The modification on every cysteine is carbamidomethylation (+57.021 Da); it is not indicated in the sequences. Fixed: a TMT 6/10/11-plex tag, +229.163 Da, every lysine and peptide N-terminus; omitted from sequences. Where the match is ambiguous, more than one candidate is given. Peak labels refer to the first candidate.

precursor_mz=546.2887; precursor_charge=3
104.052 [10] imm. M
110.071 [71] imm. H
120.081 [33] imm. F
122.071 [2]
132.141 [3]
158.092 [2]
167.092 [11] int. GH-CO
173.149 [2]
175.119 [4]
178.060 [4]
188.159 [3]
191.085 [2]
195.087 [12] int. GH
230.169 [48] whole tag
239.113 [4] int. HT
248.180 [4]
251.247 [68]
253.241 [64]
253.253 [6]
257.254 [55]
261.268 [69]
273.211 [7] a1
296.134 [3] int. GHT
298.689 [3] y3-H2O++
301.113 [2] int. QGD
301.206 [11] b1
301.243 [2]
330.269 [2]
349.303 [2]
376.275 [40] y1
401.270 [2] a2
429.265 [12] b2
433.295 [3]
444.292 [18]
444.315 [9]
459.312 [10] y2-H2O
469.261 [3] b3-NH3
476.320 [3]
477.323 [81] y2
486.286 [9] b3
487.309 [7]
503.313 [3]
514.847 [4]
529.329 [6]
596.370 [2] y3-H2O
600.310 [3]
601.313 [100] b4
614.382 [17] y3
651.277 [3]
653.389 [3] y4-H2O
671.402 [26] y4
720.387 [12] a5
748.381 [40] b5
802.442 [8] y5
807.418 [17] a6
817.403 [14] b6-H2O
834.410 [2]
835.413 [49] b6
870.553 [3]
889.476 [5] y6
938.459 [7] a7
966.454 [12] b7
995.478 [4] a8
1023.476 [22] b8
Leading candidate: AQGDFSMGHTK - near certain
Elemental formula: C65[13C]8H115N17[15N]2O21S; Calculated monoisotopic mass: 1635.8445 Da; Bond coverage: 10 of 10; From protein: Heterogeneous nuclear ribonucleoprotein R (MGAL_10B033442, A0A8B6EPK5); Protein positions: 553-563; Order not fixed by the main ion series: none

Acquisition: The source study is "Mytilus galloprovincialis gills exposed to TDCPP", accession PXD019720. The biological material was derived from Mytilus galloprovincialis. Sample details: run type: fraction series; material: gills; mixed conditions: control, solvent control (acetone) and TDCPP 10 µg/L at 7 and 28 days; extract: high pH reversed-phase peptide fraction; fraction: fraction 7. The digesting enzyme was trypsin. Spectra were acquired on LTQ Orbitrap Elite.